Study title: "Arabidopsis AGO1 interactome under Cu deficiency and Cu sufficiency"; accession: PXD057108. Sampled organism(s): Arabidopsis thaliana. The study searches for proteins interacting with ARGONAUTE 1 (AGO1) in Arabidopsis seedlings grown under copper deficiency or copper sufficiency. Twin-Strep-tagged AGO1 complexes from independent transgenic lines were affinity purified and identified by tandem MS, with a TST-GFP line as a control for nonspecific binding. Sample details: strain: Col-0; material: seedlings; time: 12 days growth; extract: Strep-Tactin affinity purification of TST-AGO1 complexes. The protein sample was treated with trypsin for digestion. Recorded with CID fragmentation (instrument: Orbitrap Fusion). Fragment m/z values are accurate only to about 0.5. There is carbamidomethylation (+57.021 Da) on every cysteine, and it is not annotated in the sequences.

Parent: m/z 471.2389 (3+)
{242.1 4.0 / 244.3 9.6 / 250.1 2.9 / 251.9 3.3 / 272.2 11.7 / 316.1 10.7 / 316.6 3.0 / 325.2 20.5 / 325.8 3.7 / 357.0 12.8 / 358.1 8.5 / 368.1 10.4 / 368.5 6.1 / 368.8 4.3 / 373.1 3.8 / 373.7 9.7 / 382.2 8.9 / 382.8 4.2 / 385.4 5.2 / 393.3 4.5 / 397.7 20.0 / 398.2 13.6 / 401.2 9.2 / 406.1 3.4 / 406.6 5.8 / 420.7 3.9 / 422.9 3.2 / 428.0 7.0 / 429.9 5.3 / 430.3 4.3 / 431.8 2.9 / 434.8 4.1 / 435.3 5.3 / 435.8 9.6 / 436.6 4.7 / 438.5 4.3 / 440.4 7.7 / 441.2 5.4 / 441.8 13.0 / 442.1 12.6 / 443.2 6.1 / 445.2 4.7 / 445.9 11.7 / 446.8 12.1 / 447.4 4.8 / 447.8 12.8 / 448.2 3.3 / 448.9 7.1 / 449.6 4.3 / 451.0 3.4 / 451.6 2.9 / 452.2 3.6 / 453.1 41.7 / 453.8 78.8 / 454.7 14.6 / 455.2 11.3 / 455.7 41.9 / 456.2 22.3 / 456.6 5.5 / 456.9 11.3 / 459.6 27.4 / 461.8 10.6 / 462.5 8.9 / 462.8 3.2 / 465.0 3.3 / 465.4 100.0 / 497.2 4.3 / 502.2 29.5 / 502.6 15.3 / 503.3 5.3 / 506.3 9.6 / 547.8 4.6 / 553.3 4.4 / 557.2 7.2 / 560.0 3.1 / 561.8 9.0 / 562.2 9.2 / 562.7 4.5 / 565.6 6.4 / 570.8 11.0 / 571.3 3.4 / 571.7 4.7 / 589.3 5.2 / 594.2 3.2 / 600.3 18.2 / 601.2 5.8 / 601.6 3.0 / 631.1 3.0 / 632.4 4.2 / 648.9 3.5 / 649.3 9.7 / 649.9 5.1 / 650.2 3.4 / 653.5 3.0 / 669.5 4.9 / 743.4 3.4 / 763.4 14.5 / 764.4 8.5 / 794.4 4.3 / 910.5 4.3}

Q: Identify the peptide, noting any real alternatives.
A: LRQSDYFTEPR (confidence 99%)

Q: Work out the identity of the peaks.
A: 272.2 y2; 325.2 y5 2+; 382.2 b6 2+; 398.2 b3; 401.2 y3; 446.8 b7-H2O 2+; 455.7 b7 2+; 465.4 precursor-H2O 3+; 502.2 y4; 506.3 b8 2+; 561.8 b9-H2O 2+; 570.8 b9 2+; 600.3 b5; 601.2 b5 13C; 649.3 y5; 649.9 y10 2+; 763.4 b6; 764.4 b6 13C; 910.5 b7

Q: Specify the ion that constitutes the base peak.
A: At m/z 465.4 the ion is precursor-H2O 3+, which denotes the whole peptide after loss of water.

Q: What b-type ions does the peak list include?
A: b3, b5, b6, b7, b8 and b9.

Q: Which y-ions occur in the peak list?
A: y2, y3, y4, y5 and y10.